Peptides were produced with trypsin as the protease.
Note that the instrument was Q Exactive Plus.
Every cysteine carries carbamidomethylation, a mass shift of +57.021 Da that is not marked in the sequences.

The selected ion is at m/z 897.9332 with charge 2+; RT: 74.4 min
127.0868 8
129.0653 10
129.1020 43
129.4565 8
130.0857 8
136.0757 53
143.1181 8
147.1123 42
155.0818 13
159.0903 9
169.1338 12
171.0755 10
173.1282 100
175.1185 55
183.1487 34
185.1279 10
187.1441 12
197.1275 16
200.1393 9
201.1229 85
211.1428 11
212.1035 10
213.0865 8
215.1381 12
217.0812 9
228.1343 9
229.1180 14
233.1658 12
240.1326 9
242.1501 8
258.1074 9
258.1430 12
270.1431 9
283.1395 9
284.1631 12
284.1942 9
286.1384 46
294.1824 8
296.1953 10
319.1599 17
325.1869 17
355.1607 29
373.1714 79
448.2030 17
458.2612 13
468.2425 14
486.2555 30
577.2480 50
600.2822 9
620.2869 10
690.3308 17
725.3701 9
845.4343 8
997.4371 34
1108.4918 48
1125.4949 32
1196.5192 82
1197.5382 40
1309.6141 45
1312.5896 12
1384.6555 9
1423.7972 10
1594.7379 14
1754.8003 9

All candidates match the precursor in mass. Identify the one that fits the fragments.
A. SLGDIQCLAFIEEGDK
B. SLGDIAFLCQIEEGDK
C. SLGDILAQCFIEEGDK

C

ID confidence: 99%
What each peak is:
y1-H2O 129.1020
y1-NH3 130.0857
y1 147.1123
a2 173.1282
int. LA 185.1279
b2 201.1229
int. DI 229.1180
b3-H2O 240.1326
b3 258.1430
int. LGD 286.1384
y3 319.1599
b4-H2O 355.1607
b4 373.1714
y4 448.2030
a5 458.2612
b5-H2O 468.2425
b5 486.2555
y5 577.2480
y6 690.3308
y8 997.4371
y9 1125.4949
y10 1196.5192
y11 1309.6141
y14 1594.7379